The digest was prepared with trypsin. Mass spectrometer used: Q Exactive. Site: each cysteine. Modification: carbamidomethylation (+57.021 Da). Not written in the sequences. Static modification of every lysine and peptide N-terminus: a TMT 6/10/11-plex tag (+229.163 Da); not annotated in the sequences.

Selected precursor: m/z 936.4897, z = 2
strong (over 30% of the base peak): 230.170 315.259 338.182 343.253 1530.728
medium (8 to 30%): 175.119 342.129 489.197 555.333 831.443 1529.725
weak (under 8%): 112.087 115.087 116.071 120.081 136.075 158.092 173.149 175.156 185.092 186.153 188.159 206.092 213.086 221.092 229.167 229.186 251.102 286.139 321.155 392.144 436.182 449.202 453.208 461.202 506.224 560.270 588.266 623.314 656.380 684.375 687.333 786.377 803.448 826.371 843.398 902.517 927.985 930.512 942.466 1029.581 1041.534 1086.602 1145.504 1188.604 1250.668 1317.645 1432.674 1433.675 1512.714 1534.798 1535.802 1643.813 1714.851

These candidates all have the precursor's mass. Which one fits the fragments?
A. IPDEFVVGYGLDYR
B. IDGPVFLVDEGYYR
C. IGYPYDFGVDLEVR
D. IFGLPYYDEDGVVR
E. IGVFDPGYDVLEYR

Best fit: A
Matched fragment ions of the b and y series: 20 for A, 5 for B, 3 for C, 3 for D and 6 for E.

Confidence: very high
Marked peaks:
y1 +R 175.12
y2 +Y 338.18
y3 +D 453.21
y5 +GL 623.31
y6 +Y 786.38
y7 +G 843.40
y8 +V 942.47
y9 +V 1041.53
y10 +F 1188.60
y11 +E 1317.65
y12 +D 1432.67
y13 +P 1529.73
b1 +I 343.25
b3 +PD 555.33
b4 +E 684.38
b5 +F 831.44
b6 +V 930.51
b7 +V 1029.58
b8 +G 1086.60
b12 1534.80
y1-NH3 158.09
y2-NH3 321.16
y3-NH3 436.18
y7-NH3 826.37
a1 315.26
a4 656.38
a5 803.45
a6 902.52
precursor-NH3 2+ 927.99
int. PD-CO 185.09
int. PD 213.09
int. GY 221.09
int. GLD 286.14
int. PDE 342.13
int. DEF 392.14
int. YGLD 449.20
int. PDEF 489.20
int. PDEFV 588.27
int. PDEFVV 687.33
imm R-NH3 112.09
imm F 120.08
imm Y 136.08
intact tag 230.17